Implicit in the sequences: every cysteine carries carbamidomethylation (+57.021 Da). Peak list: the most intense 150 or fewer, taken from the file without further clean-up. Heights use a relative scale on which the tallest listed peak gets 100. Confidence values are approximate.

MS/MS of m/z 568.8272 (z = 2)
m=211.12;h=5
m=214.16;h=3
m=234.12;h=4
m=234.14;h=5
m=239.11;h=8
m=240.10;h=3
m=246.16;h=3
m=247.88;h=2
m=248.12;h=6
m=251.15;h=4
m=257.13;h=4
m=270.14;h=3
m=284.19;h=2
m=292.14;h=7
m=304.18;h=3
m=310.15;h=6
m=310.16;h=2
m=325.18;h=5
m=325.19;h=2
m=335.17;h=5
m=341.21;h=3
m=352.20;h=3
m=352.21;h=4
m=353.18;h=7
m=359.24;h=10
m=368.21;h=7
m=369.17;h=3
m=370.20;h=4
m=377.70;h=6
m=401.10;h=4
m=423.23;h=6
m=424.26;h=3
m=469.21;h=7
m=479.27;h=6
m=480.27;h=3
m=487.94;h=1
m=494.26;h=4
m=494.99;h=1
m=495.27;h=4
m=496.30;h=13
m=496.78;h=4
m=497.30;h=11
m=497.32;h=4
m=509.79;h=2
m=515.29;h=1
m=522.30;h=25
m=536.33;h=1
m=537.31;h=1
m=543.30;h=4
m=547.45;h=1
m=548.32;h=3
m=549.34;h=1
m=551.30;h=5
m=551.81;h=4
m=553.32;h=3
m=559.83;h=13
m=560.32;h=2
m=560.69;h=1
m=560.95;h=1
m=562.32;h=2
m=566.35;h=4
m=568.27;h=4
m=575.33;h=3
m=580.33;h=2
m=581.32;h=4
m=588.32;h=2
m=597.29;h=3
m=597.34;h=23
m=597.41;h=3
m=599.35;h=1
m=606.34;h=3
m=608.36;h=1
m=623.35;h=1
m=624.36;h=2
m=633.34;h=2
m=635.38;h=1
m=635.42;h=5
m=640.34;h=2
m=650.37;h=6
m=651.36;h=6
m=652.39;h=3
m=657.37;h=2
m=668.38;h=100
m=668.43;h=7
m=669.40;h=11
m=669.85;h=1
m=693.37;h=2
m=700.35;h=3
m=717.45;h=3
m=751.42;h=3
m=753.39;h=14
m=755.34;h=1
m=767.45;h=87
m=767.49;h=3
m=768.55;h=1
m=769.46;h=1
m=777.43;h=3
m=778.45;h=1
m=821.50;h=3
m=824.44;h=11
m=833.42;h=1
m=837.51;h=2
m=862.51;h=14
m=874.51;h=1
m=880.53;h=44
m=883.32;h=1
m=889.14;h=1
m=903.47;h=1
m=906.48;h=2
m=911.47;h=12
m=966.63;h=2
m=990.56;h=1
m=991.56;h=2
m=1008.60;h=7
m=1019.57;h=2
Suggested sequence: QQLVATHLAR
Conf.: high
Lower-ranked matches: none in contention
Modifications: none
Elemental formula: C49H85N17O14
Precursor mass error: -5.6 ppm
Cleavages seen: 8 of 9
Precursor neutral mass: 1135.640 Da
Explained peaks:
239.11 b2-H2O+
240.10 b2-NH3+
246.16 y2+
251.15 internal HL
292.14 internal ATH-H2O
310.15 internal ATH
352.20 b3-H2O+
353.18 b3-NH3+
359.24 y3+
370.20 b3+
479.27 y4-NH3+
480.27 y4-NH3+ iso1
496.30 y4+
522.30 b5-H2O+
559.83 prec-H2O++
560.32 prec-NH3++
580.33 y5-NH3+
597.34 y5+
623.35 b6-H2O+
650.37 y6-H2O+
651.36 y6-NH3+
668.38 y6+
767.45 y7+
862.51 y8-H2O+
880.53 y8+
990.56 y9-H2O+
991.56 y9-NH3+
1008.60 y9+

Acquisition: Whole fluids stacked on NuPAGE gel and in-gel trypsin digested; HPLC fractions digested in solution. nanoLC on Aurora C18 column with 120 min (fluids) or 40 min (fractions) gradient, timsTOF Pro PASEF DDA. The digestion used trypsin. What were the spectra measured on? timsTOF Pro.